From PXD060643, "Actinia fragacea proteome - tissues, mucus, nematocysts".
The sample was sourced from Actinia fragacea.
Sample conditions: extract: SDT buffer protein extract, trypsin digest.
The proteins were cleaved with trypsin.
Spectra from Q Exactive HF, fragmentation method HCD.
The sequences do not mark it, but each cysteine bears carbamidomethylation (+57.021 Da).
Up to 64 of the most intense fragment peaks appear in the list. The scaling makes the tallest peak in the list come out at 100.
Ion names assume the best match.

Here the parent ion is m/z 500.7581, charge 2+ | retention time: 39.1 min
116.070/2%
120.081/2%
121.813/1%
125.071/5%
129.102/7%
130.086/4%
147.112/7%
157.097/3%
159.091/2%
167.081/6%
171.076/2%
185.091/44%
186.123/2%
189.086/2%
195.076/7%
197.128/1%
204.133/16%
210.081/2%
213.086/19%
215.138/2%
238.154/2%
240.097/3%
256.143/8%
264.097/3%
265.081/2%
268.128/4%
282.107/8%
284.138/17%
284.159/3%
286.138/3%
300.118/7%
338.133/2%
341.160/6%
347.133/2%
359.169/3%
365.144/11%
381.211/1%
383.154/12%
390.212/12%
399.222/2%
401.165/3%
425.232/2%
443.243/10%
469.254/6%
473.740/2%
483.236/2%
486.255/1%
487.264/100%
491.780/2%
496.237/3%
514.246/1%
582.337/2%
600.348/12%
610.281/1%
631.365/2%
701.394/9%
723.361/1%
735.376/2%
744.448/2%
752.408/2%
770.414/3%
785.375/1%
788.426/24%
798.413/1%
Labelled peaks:
y(1) 147.112
y(2) 204.133
y(3) 390.212
y(4) 487.264
y(5) 600.348
y(6) 701.394
y(7) 788.426
y(8)++ 443.243
b(2) 213.086
b(3) 300.118
b(4) 401.165
b(5) 514.246
y(1)-H2O 129.102
y(1)-NH3 130.086
y(2)-H2O 186.123
y(4)-H2O 469.254
y(7)-H2O 770.414
b(2)-H2O 195.076
b(3)-H2O 282.107
b(4)-H2O 383.154
b(5)-H2O 496.237
a(2) 185.091
a(5) 486.255
internal ST-H2O 171.076
internal ST 189.086
internal TI-H2O 197.128
internal TI 215.138
internal PW-CO 256.143
internal PST-H2O 268.128
internal PW 284.138
internal PST 286.138
internal PWG 341.160
internal PSTI 399.222
immonium W 159.091
Peptide: DPSTIPWGK
How sure: 99%
Other possibilities: none found
Modifications: none
Calculated mass: 999.5025 Da
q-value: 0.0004
From protein: Glyceraldehyde-3-phosphate dehydrogenase (LOC116300146, A0A6P8I9T7)
Residues: 80-88
Neutral mass: 999.502 Da